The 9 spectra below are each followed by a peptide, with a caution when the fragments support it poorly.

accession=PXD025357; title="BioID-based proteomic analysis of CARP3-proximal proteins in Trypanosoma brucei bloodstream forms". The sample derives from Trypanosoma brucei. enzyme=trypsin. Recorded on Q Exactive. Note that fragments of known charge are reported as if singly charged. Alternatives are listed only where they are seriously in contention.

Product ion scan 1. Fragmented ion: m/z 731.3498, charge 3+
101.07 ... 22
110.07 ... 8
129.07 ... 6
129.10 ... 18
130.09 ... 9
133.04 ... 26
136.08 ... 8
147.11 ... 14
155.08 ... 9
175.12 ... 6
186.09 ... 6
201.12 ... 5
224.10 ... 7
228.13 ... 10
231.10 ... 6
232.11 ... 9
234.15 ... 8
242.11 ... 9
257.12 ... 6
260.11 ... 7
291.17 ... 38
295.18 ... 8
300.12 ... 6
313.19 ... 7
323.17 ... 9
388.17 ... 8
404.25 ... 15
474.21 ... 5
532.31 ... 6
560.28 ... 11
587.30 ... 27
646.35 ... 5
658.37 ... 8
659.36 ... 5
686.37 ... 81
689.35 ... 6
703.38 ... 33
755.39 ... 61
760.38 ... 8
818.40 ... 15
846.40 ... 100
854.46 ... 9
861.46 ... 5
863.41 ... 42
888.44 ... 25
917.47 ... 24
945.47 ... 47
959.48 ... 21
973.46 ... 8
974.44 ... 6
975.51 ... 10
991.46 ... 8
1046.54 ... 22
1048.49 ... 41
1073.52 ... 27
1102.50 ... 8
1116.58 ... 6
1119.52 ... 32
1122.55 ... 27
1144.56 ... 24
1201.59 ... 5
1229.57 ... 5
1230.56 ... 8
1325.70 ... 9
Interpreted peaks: 147.11 is y(1) +K, 234.15 is y(2) +S, 291.17 is y(3) +G, 404.25 is y(4) +I, 532.31 is y(5) +Q, 646.35 is y(6) +N, 703.38 is y(7) +G, 863.41 is y(8) +C[Carbamidomethyl], 991.46 is y(9) +Q, 1048.49 is y(10) +G, 1119.52 is y(11) +A, 474.21 is b(3) +[Carbamidomethyl]-MRE, 587.30 is b(4) +I, 686.37 is b(5) +V, 846.40 is b(6) +C[Carbamidomethyl], 945.47 is b(7) +V, 1073.52 is b(8) +Q, 1144.56 is b(9) +A, 1201.59 is b(10) +G, 129.10 is y(1)-18, 130.09 is y(1)-17, 973.46 is y(9)-18, 974.44 is y(9)-17, 1102.50 is y(11)-17, 1229.57 is y(12)-18, 1230.56 is y(12)-17, 658.37 is a(5), 818.40 is a(6), 917.47 is a(7), 129.07 is int. AG, 186.09 is int. GQ, 228.13 is int. VQ, 232.11 is int. VC[Carbamidomethyl]-28, 257.12 is int. QAG, 260.11 is int. VC[Carbamidomethyl], 388.17 is int. C[Carbamidomethyl]VQ, 101.07 is imm(Q), 133.04 is imm(C(cam))
Top candidate: [Carbamidomethyl]-MREIVC[Carbamidomethyl]VQAGQC[Carbamidomethyl]GNQIGSK
Conf.: weak
Runners-up: M[Carbamidomethyl]REIVC[Carbamidomethyl]VQAGQC[Carbamidomethyl]GNQIGSK (very weak); MRE[Carbamidomethyl]IVC[Carbamidomethyl]VQAGQC[Carbamidomethyl]GNQIGSK (very weak)

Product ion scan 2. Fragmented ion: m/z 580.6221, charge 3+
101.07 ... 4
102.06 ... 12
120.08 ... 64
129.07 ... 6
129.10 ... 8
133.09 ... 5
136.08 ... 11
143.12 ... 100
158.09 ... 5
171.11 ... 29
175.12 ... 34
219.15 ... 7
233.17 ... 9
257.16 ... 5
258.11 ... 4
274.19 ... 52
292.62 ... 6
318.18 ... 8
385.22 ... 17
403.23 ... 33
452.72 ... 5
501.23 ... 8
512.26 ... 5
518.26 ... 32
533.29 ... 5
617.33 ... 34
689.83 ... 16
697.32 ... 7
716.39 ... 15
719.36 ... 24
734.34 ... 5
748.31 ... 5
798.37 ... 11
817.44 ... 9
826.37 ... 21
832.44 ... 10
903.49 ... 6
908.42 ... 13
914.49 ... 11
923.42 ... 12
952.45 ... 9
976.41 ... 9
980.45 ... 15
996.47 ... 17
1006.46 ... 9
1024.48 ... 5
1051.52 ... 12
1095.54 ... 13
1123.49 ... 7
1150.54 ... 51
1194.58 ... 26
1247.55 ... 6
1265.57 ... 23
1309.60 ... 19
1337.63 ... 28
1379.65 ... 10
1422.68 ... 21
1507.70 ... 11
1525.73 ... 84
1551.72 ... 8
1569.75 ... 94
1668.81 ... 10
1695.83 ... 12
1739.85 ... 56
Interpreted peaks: 175.12 is y(1) +R, 274.19 is y(2) +V, 403.23 is y(3) +E, 518.26 is y(4) +D, 617.33 is y(5) +V, 716.39 is y(6) +V, 817.44 is y(7) +T, 914.49 is y(8) +P, 1309.60 is y(11) +D[Cation:Ca]LE, 1422.68 is y(12) +L, 1569.75 is y(13) +F, 1668.81 is y(14) +V, 171.11 is b(2) +AV, 318.18 is b(3) +F, 697.32 is b(6) +LD[Cation:Ca]L, 826.37 is b(7) +E, 923.42 is b(8) +P, 1024.48 is b(9) +T, 1337.63 is b(12) +VVD, 158.09 is y(1)-17, 257.16 is y(2)-17, 385.22 is y(3)-18, 501.23 is y(4)-17, 1551.72 is y(13)-18, 1006.46 is b(9)-18, 143.12 is a(2), 798.37 is a(7), 996.47 is a(9), 1739.85 is prec, 102.06 is imm(E), 120.08 is imm(F)
Top candidate: AVFLDLEPTVVDEVR and a calcium ion in place of two protons (+37.947 Da), position not fixed by the fragments
Conf.: strong
From protein: Tubulin alpha chain (TB927.1.2340, Q4GYY5)

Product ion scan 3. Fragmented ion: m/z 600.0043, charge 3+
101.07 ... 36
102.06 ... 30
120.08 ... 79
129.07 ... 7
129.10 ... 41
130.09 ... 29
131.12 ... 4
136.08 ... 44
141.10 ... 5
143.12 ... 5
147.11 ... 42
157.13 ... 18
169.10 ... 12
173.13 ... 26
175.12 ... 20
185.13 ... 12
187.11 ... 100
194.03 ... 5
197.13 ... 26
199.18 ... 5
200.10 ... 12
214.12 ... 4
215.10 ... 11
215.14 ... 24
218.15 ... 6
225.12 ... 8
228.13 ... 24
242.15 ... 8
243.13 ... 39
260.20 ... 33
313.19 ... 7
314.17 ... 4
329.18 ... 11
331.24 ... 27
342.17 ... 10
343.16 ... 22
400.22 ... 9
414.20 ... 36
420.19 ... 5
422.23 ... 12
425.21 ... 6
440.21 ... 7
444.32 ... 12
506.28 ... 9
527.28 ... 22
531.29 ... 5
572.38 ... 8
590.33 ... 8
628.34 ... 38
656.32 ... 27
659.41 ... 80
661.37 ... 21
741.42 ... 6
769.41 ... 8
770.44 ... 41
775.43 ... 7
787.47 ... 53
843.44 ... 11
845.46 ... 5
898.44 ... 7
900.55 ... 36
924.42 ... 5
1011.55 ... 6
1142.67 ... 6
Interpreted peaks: 147.11 is y(1) +K, 260.20 is y(2) +L, 331.24 is y(3) +A, 444.32 is y(4) +L, 572.38 is y(5) +Q, 659.41 is y(6) +S, 787.47 is y(7) +Q, 900.55 is y(8) +L, 1142.67 is y(10) +IE, 215.10 is b(2) +N[Deamidated]V, 343.16 is b(3) +Q, 414.20 is b(4) +A, 527.28 is b(5) +L, 656.32 is b(6) +E, 769.41 is b(7) +I, 898.44 is b(8) +E, 1011.55 is b(9) +L, 129.10 is y(1)-18, 130.09 is y(1)-17, 770.44 is y(7)-17, 187.11 is a(2), 741.42 is a(7), 157.13 is int. AL-28, 185.13 is int. AL, 200.10 is int. QA, 215.14 is int. LE-28, 225.12 is int. LE-18, 228.13 is int. VQ, 242.15 is int. LQ, 243.13 is int. LE, 313.19 is int. QAL, 314.17 is int. ALE, 329.18 is int. LQS, 400.22 is int. SQLA, 101.07 is imm(Q), 102.06 is imm(E)
Top candidate: N[Deamidated]VQALEIELQSQLALK
Conf.: strong
Runners-up: NVQ[Deamidated]ALEIELQSQLALK (very weak)
Precursor mass error: +1.5 ppm
Explained intensity: 69%
From protein: Keratin, type I cytoskeletal 10 (KRT10, P13645)
Order not fixed by the main ion series: N1-V2

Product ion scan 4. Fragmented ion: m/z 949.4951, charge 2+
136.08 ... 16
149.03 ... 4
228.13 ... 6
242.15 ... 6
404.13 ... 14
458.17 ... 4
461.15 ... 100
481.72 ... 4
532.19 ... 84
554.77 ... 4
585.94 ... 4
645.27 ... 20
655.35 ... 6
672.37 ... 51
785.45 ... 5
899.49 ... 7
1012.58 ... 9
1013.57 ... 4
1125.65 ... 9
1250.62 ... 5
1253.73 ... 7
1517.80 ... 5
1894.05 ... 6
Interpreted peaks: 672.37 is y(6), 785.45 is y(7) +L, 899.49 is y(8) +N, 1012.58 is y(9) +I, 1125.65 is y(10) +I, 1253.73 is y(11) +Q, 404.13 is b(3) +C[Pyro-carbamidomethyl]PY, 461.15 is b(4) +G, 532.19 is b(5) +A, 645.27 is b(6) +I, 655.35 is y(6)-17, 228.13 is int. IN, 242.15 is int. IQ, 136.08 is imm(Y)
Top candidate: C[Pyro-carbamidomethyl]PYGAIQIINLPSNLNK
Conf.: moderate

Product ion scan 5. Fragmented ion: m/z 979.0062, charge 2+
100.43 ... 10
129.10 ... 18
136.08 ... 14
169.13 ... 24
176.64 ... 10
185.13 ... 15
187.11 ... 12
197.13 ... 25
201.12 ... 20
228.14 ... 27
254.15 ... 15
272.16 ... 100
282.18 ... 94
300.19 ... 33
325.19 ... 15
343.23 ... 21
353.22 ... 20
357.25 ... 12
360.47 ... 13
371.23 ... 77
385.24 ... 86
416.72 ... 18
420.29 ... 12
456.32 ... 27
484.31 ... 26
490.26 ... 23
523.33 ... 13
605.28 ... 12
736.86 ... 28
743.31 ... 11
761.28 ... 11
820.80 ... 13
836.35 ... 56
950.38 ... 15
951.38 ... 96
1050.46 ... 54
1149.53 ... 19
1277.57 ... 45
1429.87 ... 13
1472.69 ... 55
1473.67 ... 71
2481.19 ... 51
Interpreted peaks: 490.26 is y(5), 605.28 is y(6) +D, 836.35 is y(8) +C[Carbamidomethyl]A, 951.38 is y(9) +N[Deamidated], 1050.46 is y(10) +V, 1149.53 is y(11) +V, 1277.57 is y(13) +GA, 187.11 is b(2) +VS, 300.19 is b(3) +L, 371.23 is b(4) +A, 484.31 is b(5) +L, 129.10 is y(1)-18, 201.12 is y(2)-17, 282.18 is b(3)-18, 353.22 is b(4)-18, 343.23 is a(4), 456.32 is a(5), 169.13 is int. PV-28, 185.13 is int. LA, 197.13 is int. PV, 228.14 is int. VGA, 254.15 is int. PVG, 272.16 is int. SLA, 325.19 is int. PVGA, 385.24 is int. SLAL, 523.33 is int. PVGAVV
Top candidate: VSLALPVGAVVN[Deamidated]C[Carbamidomethyl]ADNTGAK
Conf.: very strong
Precursor mass error: -0.4 ppm
Explained intensity: 73%
From protein: 60S ribosomal protein L23, putative (Tb09.211.2630, Q38DP2)
Order not fixed by the main ion series: V1-S2, P6-V7, G8-A9, C13-A14, N16-K20

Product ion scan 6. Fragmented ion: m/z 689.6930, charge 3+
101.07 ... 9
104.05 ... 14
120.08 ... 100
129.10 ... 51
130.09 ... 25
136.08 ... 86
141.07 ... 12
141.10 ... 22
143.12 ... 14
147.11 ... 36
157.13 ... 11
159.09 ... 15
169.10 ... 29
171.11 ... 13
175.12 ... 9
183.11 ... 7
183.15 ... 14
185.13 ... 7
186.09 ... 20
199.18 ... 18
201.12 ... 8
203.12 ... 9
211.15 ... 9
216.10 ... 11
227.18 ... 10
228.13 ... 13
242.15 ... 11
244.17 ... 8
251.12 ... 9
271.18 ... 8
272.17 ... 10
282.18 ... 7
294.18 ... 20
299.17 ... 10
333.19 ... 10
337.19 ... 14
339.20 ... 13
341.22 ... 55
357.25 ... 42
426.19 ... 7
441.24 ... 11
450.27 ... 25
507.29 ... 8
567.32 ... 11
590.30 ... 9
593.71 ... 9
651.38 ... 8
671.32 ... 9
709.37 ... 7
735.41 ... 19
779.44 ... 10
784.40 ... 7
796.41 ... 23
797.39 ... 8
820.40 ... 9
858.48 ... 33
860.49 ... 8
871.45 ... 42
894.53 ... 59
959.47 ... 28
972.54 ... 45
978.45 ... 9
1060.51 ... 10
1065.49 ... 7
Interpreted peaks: 147.11 is y(1) +K, 294.18 is y(2) +F, 709.37 is y(6), 796.41 is y(7) +S, 959.47 is y(8) +Y, 1060.51 is y(9) +T, 169.10 is b(2) +PA, 337.19 is b(4) +PA, 450.27 is b(5) +I, 507.29 is b(6) +G, 735.41 is b(8) +ID, 129.10 is y(1)-18, 130.09 is y(1)-17, 141.10 is a(2), 242.15 is int. AIG, 282.18 is int. PAI, 339.20 is int. PAIG, 567.32 is int. PAIGID, 120.08 is imm(F), 136.08 is imm(Y)
Top candidate: PAPAIGIDLGTTYSC[Carbamidomethyl]VGVFK isolated at M+1
Conf.: very strong
Explained intensity: 45%
From protein: Heat shock 70 kDa protein, putative (Tb07.29K4.620, Q57VR7)
Order not fixed by the main ion series: P1-A2, P3-A4, I7-D8, L9-T11, C15-V18

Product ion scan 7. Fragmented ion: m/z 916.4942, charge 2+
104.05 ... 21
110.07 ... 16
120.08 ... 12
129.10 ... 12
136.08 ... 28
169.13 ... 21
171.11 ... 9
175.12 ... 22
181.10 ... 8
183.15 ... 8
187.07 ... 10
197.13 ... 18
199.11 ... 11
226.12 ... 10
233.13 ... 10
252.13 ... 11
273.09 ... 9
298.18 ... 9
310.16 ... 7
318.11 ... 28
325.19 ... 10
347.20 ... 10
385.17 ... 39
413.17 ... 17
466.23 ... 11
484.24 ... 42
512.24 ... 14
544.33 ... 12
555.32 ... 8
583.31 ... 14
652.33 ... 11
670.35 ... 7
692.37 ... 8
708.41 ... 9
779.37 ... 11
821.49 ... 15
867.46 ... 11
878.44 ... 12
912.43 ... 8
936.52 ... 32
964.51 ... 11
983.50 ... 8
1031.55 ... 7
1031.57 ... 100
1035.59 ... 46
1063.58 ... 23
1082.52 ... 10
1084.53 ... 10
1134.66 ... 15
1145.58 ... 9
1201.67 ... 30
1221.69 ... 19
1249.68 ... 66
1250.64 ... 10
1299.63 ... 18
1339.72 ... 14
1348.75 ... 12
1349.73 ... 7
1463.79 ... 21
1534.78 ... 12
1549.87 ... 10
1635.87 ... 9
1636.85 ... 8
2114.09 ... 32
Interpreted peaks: no ion series assigned
Top candidate: unassigned

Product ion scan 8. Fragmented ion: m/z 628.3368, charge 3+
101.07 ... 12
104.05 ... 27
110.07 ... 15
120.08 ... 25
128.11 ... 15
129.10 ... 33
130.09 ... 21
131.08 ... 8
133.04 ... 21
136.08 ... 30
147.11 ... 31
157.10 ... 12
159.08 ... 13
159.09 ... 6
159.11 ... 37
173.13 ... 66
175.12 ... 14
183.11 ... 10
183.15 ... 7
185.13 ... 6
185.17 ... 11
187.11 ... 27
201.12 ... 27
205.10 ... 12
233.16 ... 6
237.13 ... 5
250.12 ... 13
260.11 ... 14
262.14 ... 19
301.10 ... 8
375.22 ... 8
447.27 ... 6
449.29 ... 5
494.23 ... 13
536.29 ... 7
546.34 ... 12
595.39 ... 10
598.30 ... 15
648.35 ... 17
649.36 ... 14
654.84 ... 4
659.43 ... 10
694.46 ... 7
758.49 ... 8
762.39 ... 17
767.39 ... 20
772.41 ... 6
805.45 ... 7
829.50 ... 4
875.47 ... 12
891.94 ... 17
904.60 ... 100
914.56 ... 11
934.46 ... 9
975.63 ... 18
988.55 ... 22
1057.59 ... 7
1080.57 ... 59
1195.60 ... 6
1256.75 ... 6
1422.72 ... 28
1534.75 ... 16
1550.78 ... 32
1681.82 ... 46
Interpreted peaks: 147.11 is y(1) +K, 595.39 is y(5), 694.46 is y(6) +V, 904.60 is y(8) +PL, 975.63 is y(9) +A, 159.08 is b(2) +AS, 129.10 is y(1)-18, 130.09 is y(1)-17, 301.10 is b(3)-18, 131.08 is a(2), 447.27 is int. PLVH, 449.29 is int. LVHV, 546.34 is int. PLVHV, 659.43 is int. PLVHVL, 110.07 is imm(H), 133.04 is imm(C(cam))
Top candidate: ASC[Carbamidomethyl]TTNC[Carbamidomethyl]LAPLVHVLVK
Conf.: strong
Precursor mass error: +4.3 ppm
Explained intensity: 28%
Order not fixed by the main ion series: A1-S2, C3-L8, P10-L11, H13-V16

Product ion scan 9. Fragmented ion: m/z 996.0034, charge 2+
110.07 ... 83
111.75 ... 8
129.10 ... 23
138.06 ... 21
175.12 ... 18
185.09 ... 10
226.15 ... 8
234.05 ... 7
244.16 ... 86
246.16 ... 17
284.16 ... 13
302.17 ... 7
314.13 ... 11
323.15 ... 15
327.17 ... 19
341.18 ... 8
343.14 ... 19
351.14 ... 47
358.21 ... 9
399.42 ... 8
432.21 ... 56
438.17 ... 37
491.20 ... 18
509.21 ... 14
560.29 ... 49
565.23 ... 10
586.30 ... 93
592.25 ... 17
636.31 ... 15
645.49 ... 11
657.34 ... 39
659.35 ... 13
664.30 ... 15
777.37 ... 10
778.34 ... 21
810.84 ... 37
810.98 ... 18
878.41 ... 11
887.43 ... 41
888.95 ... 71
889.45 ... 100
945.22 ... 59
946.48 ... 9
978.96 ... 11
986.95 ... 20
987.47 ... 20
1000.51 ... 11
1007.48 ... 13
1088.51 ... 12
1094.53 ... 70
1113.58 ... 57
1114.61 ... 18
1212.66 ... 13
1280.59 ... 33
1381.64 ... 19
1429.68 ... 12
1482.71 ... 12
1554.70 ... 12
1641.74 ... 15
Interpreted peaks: 244.16 is y(2) +PK, 358.21 is y(3) +N, 586.30 is y(5) +PM, 657.34 is y(6) +A, 887.43 is y(8) +TE, 1000.51 is y(9) +L, 1113.58 is y(10) +L, 1212.66 is y(11) +V, 888.95 is y(16)^2, 664.30 is b(6), 778.34 is b(7) +N, 129.10 is y(1)-18, 226.15 is y(2)-18, 341.18 is y(3)-17, 636.31 is a(6), 314.13 is int. PES, 343.14 is int. PMN, 565.23 is int. PESHN, 110.07 is imm(H), 889.45 is y(16)^2 M+1
Top candidate: VNPESHNVLLTEAPMNPK isolated at M+1
Conf.: very strong
Explained intensity: 47%
Order not fixed by the main ion series: V1-N2, P3-H6, T11-E12, P14-M15, P17-K18